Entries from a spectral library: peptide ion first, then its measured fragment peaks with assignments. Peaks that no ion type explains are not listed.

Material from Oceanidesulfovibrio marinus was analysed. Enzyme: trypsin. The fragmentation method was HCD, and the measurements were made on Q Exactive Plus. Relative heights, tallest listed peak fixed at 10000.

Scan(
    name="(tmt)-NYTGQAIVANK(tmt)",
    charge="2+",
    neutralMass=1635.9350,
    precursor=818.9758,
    ions=[(230.170, 10000, "intact tag"), (344.212, 4648, "b1"), (376.275, 5250, "y1"), (479.279, 1412, "a2"), (490.317, 2599, "y2"), (507.276, 3486, "b2"), (561.355, 5363, "y3"), (608.323, 2370, "b3"), (660.424, 3396, "y4"), (665.343, 973, "b4"), (773.505, 1788, "y5"), (793.405, 2293, "b5"), (809.969, 2499, "precursor-H2O^2"), (810.464, 7357, "precursor-NH3^2"), (844.545, 2091, "y6"), (864.440, 2920, "b6"), (977.524, 3640, "b7"), (1029.627, 1403, "y8"), (1076.594, 2295, "b8"), (1130.672, 1797, "y9"), (1147.630, 1411, "b9"), (1261.667, 898, "b10"), (1293.734, 1021, "y10")]
)
Assignment confidence: 99%

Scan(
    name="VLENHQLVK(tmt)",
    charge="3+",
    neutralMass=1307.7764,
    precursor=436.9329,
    ions=[(110.071, 2947, "Imm-H"), (185.165, 9038, "a2"), (213.160, 1938, "b2"), (230.170, 3328, "intact tag"), (252.108, 1205, "internal NH"), (266.124, 1289, "internal HQ"), (363.140, 1466, "internal ENH-H2O"), (376.275, 10000, "y1"), (381.150, 1348, "internal ENH"), (427.276, 3220, "y5^2"), (475.343, 6338, "y2"), (484.297, 1110, "y6^2"), (509.210, 1172, "internal ENHQ"), (539.813, 1631, "y7-H2O^2"), (540.308, 1644, "y7-NH3^2"), (548.819, 1729, "y7^2"), (588.427, 5688, "y3"), (596.848, 1232, "y8-NH3^2"), (605.361, 2817, "y8^2"), (699.461, 951, "y4-NH3"), (716.486, 3088, "y4")]
)
Assignment confidence: 99%

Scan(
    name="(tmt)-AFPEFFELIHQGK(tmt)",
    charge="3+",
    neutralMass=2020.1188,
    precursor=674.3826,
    ions=[(110.071, 8904, "Imm-H"), (120.081, 9747, "Imm-F"), (230.170, 4417, "intact tag"), (349.710, 8636, "y4^2"), (376.275, 6994, "y1"), (433.296, 10000, "y2"), (448.275, 2341, "b2"), (561.360, 8056, "y3"), (698.414, 7153, "y4"), (811.498, 1496, "y5"), (821.438, 4417, "b5"), (1097.542, 3996, "b7"), (1210.641, 2550, "b8"), (1323.715, 2009, "b9")]
)
Assignment confidence: 99%